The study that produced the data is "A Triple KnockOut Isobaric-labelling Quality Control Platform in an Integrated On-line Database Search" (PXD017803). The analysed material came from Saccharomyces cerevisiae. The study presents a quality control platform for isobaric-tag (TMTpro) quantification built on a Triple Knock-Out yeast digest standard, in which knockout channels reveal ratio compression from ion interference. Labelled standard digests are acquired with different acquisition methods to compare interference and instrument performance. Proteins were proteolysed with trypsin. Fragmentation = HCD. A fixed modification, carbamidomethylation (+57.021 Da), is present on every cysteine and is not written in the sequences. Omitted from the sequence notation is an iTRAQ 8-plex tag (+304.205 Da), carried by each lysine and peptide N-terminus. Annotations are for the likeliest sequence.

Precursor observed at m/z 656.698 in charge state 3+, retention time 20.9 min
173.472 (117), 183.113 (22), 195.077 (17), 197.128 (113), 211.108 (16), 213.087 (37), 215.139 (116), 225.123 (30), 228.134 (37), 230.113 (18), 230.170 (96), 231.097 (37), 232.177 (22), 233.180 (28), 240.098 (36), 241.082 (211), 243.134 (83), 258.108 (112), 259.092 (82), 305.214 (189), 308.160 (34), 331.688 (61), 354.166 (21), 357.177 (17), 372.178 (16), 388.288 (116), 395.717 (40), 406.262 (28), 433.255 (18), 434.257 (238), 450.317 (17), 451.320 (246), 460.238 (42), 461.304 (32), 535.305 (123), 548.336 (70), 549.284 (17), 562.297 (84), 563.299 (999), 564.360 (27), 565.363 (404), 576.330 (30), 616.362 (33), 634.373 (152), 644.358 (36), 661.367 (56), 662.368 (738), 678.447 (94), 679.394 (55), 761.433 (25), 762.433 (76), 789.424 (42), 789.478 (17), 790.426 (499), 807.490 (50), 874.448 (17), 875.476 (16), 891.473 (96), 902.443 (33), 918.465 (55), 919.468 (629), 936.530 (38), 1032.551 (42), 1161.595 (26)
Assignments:
int(EL-CO)	215.139
int(EL-H2O)	225.123
int(VQ)	228.134
int(QE-CO)	230.113
int(EE-CO)	231.097
int(QE-H2O)	240.098
int(EE-H2O)	241.082
int(EL)	243.134
int(QE)	258.108
int(EE)	259.092
intact tag	305.214
int(ELE-H2O)	354.166
int(EVQ)	357.177
int(ELE)	372.178
a1	406.262
b1	434.257
y1	451.320
a2	535.305
y2-NH3	548.336
b2	563.299
y2	565.363
a3	634.373
b3-H2O	644.358
b3	662.368
y3	678.447
a4	762.433
y4-H2O	789.478
b4	790.426
y4	807.490
a5	891.473
b5-NH3	902.443
b5	919.468
y5	936.530
b6	1032.551
b7	1161.595
Sequence: EEVQELEELNK (confidence 0.50); or EEVQEIEELNK (confidence 0.50)
I/L variants: identical fragment masses.
Observed mass: 1967.072 Da